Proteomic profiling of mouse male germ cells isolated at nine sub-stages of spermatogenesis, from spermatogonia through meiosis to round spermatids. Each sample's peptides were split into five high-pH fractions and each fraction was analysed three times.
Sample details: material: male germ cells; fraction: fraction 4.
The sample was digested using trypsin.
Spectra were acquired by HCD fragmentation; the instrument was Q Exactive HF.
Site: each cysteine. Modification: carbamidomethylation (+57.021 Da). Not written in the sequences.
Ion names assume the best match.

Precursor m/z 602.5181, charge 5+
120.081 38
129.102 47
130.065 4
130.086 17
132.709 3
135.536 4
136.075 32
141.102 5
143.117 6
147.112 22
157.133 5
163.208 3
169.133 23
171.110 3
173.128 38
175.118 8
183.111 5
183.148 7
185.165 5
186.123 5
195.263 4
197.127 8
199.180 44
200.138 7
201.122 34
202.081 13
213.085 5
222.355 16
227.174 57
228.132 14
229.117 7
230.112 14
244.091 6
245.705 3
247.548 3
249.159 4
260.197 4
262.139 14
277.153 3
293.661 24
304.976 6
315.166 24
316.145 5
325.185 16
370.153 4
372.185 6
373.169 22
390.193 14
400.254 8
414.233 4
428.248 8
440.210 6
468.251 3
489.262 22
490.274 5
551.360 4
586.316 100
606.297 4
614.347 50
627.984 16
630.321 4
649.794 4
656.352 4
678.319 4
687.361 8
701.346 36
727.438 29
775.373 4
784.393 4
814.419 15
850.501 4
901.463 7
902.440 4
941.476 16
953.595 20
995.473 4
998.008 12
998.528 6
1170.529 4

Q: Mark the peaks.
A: y1 = 147.112, y2 = 262.139, y3 = 390.193, y4 = 489.262, y5 = 586.316, y5²⁺ = 293.661, y6 = 701.346, y7 = 814.419, y8 = 901.463, b2 = 201.122, b3 = 315.166, b4 = 428.248, b13²⁺ = 687.361, b18²⁺ = 941.476, b18³⁺ = 627.984, b19²⁺ = 998.008, y1-H2O = 129.102, y1-NH3 = 130.086, y3-H2O = 372.185, y3-NH3 = 373.169, b2-H2O = 183.111, b12-NH3²⁺ = 630.321, a2 = 173.128, a4 = 400.254, internal-GL-CO = 143.117, internal-PV-CO = 169.133, internal-GL = 171.110, internal-GK = 186.123, internal-PV = 197.127, internal-LL-CO = 199.180, internal-NL-CO = 200.138, internal-SN = 202.081, internal-DP = 213.085, internal-LL = 227.174, internal-NL = 228.132, internal-LD = 229.117, internal-EN = 244.091, internal-PVQ = 325.185, internal-SNLV = 414.233, internal-DPVQ = 440.210, internal-PLHNSG = 606.297

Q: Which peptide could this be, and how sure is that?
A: LSNLVGKPSENHPLHNSGLLSLDPVQDK
Estimated probability: 99%

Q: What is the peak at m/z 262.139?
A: m/z: 262.139 | Ion: y2 | Description: the last 2 residues (DK), charge 1+

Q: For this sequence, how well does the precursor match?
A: From the calculated m/z, 602.5218, an error of -6.2 ppm follows.